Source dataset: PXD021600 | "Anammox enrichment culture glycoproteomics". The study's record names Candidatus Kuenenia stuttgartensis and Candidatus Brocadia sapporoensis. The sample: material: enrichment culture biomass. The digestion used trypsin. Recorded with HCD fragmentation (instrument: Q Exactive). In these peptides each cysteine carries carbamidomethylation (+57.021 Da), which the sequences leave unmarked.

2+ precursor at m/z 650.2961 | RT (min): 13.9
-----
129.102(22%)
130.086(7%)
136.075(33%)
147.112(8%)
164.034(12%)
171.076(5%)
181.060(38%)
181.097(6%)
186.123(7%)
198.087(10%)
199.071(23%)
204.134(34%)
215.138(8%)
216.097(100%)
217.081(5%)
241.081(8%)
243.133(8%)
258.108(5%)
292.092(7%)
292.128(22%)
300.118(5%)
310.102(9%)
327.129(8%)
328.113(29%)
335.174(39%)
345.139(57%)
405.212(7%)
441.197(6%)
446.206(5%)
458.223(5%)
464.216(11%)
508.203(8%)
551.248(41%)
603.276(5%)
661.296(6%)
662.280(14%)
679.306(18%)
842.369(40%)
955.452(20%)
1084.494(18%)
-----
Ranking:
1. SQELYQSEMGK: near certain, 99%
Mods: none
Calculated mass: 1298.5813 Da
Precursor mass error: -2.8 ppm
Explained intensity: 88%
Bond coverage: 9 of 10
Measured neutral mass: 1298.578 Da
Peaks accounted for: {"129.102": "y1-H2O", "130.086": "y1-NH3", "136.075": "immonium Y", "147.112": "y1", "186.123": "y2-H2O", "198.087": "b2-H2O", "199.071": "b2-NH3", "204.134": "y2", "215.138": "int(EL-CO)", "216.097": "b2", "217.081": "int(SE)", "243.133": "int(EL)", "258.108": "int(QE)", "292.128": "int(YQ)", "327.129": "b3-H2O", "328.113": "b3-NH3", "335.174": "y3", "345.139": "b3", "405.212": "int(LYQ)", "441.197": "b4-NH3", "446.206": "y4-H2O", "458.223": "b4", "464.216": "y4", "508.203": "int(YQSE)", "551.248": "y5", "603.276": "b5-H2O", "661.296": "y6-H2O", "662.280": "y6-NH3", "679.306": "y6", "842.369": "y7", "955.452": "y8", "1084.494": "y9"}